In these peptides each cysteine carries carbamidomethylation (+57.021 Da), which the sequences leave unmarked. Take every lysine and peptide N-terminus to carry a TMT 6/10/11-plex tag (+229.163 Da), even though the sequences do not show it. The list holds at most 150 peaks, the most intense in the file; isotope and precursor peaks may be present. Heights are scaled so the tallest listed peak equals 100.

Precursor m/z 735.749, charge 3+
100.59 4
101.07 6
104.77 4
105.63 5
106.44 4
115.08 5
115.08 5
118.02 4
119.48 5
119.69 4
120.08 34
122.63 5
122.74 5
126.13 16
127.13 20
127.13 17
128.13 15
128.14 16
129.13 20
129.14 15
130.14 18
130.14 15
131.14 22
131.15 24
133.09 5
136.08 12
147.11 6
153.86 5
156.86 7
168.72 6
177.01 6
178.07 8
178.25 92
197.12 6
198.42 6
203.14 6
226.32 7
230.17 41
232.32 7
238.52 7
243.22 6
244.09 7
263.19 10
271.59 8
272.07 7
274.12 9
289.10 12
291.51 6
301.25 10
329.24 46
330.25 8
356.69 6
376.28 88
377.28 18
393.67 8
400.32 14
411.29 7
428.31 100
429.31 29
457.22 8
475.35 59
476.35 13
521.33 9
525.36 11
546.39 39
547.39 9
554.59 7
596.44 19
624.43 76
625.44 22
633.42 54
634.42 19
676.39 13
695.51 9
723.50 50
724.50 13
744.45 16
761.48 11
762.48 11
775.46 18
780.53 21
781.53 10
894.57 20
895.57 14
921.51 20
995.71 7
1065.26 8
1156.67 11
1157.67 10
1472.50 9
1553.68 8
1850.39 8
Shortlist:
- VVPVVGNFDQCQSAVK [99%]
Mods: only the fixed ones | Matched intensity: 74% | Bond coverage: 14 of 15 | Source protein: Threonine synthase (Dhaf_3053, B8G015) | Location: 185-200 | Neutral mass: 2204.225 Da | Stretches of unproven order: F8-D9
Fragment annotation: 101.07 -> imm(Q), 120.08 -> imm(F), 126.13 -> tag reporter, 127.13 -> tag reporter, 127.13 -> tag reporter, 128.13 -> tag reporter, 128.14 -> tag reporter, 129.13 -> tag reporter, 129.14 -> tag reporter, 130.14 -> tag reporter, 130.14 -> tag reporter, 131.14 -> tag reporter, 131.15 -> tag reporter, 230.17 -> tag ion, 244.09 -> int DQ, 289.10 -> int QC, 301.25 -> a1, 329.24 -> b1, 330.25 -> b1 isotope, 376.28 -> y1, 377.28 -> y1 isotope, 400.32 -> a2, 428.31 -> b2, 429.31 -> b2 isotope, 475.35 -> y2, 476.35 -> y2 isotope, 525.36 -> b3, 546.39 -> y3, 547.39 -> y3 isotope, 596.44 -> a4, 624.43 -> b4, 625.44 -> b4 isotope, 633.42 -> y4, 634.42 -> y4 isotope, 695.51 -> a5, 723.50 -> b5, 724.50 -> b5 isotope, 744.45 -> y5-NH3, 761.48 -> y5, 762.48 -> y5 isotope, 780.53 -> b6, 781.53 -> b6 isotope, 894.57 -> b7, 895.57 -> b7 isotope, 921.51 -> y6, 1156.67 -> b9, 1157.67 -> b9 isotope

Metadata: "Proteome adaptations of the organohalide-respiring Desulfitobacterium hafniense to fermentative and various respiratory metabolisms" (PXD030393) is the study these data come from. Sample organism: Desulfitobacterium hafniense DCB-2. Experimental condition: strain: DCB-2; material: cells; extract: OFF-Gel peptide fraction; fraction: 03. Cleaved with trypsin. Instrument: Orbitrap Fusion Lumos; fragmentation: HCD.